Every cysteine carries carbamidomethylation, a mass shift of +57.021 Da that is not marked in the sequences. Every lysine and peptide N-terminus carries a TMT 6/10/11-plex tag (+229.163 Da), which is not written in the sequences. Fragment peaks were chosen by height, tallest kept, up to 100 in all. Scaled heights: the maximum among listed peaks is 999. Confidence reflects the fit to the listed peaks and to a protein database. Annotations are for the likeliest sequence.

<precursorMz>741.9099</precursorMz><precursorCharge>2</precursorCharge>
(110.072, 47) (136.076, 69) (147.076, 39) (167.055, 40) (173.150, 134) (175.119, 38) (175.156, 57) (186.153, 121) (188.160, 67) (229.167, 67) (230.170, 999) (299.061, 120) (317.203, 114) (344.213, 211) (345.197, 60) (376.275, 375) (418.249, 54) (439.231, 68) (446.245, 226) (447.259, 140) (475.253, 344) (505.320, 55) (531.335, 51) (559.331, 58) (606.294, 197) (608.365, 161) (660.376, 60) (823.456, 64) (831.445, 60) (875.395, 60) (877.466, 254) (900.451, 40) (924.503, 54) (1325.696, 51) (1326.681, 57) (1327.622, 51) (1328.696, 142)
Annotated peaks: 376.28 y1 +K, 505.32 y2 +E, 823.46 y5 +GNF, 924.50 y6 +T, 317.20 b1 +S, 446.25 b2 +E, 559.33 b3 +L, 660.38 b4 +T, 831.45 b6 +GN, 418.25 a2, 531.34 a3, 230.17 cleaved tag
Top candidate: SELTGNFEK 99%
PTMs: only the fixed ones; Molecular formula: C60[13C]8H109N13[15N]2O21; Monoisotopic mass: 1481.8132 Da; Explained intensity: 45%; Bonds covered: 7 of 8; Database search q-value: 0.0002; Protein match: Annexin A4 isoform X1 (anxa4, A0AC58GJ28); Protein positions: 72-80; Organism: Danio rerio; Measured neutral mass: 1481.805 Da
Another precursor seems to contribute: NMMPGDMTK (2+, m/z 741.88): 475.25 b2, 606.29 b3, 608.37 y3, 875.40 b6, 877.47 y6

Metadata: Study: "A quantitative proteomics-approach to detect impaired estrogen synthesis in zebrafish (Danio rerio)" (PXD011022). The sample is from Danio rerio. Tissue homogenized in urea/thiourea/CHAPS/TEAB; TCEP reduction, iodoacetamide alkylation, overnight trypsin digestion; TMT-6plex labelling and pooling; nanoLC gradient 5–95% acetonitrile, data-dependent acquisition on Q Exactive. Recorded for this sample: material: testis; time: 21 days exposure. The peptides come from proteins digested with trypsin. The instrument used was Q Exactive.